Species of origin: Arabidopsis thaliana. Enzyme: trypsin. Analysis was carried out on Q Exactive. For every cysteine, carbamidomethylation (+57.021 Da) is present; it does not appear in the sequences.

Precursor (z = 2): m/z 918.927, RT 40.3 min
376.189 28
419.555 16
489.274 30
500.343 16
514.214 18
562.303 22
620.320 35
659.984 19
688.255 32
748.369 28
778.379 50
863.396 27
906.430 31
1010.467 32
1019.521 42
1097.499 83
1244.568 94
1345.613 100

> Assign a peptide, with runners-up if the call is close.
- LTNYTFSFDQMLNDK (very likely)

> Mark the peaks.
489.274 -> y4 | 748.369 -> y6 | 863.396 -> y7 | 1010.467 -> y8 | 1097.499 -> y9 | 1244.568 -> y10 | 1345.613 -> y11

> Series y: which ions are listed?
y4, y6, y7, y8, y9, y10 and y11.

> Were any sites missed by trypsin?
Count: 0.